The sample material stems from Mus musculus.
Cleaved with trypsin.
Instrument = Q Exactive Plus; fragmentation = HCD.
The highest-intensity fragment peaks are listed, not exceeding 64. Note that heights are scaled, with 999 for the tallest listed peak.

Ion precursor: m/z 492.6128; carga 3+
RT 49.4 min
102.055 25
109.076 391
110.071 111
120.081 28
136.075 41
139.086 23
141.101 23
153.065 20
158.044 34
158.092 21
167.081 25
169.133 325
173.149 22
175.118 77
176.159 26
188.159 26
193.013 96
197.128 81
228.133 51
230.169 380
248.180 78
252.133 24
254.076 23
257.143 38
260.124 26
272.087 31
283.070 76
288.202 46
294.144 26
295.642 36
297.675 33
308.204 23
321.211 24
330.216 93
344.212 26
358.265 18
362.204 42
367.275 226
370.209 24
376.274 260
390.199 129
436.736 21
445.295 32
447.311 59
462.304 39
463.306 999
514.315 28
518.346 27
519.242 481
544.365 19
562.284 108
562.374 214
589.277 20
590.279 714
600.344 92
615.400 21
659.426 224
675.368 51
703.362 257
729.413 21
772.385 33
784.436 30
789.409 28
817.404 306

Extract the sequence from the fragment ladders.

With a charge of 3+, the precursor at m/z 492.6128 amounts to 1474.817 Da as a neutral molecule.

y series, C-terminal end first, starting from the mass of water plus a proton (19.018):
y1 376.274: +357.256 = K(+229.16)
y2 463.306: +87.032 = S
y3 562.374: +99.068 = V
y4 659.426: +97.052 = P
Remainder from the last y ion to MH+: 816.40 = an unassigned stretch

b series | from N-terminus | start H+ (1.007):
b1 390.199: +389.192 = C(+57.02) with the terminal +229.16
b2 519.242: +129.043 = E
b3 590.279: +71.037 = A
b4 703.362: +113.083 = L/I
b5 817.404: +114.042 = N

matched_peptide = [+229.1629]-C[+57.0215]EAINPVSK[+229.1629]; calculated_mass = 1474.822 Da. These steps cannot tell L from I.

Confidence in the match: 99%
Fragment assignments:
* 102.055 = imm E
* 169.133 = int(PV-CO)
* 197.128 = int(PV)
* 228.133 = int(IN)
* 230.169 = tag ion
* 321.211 = y4-H2O++
* 330.216 = y4++
* 358.265 = y1-H2O
* 362.204 = a1
* 376.274 = y1
* 390.199 = b1
* 445.295 = y2-H2O
* 463.306 = y2
* 519.242 = b2
* 544.365 = y3-H2O
* 562.284 = a3
* 562.374 = y3
* 590.279 = b3
* 659.426 = y4
* 675.368 = a4
* 703.362 = b4
* 789.409 = a5
* 817.404 = b5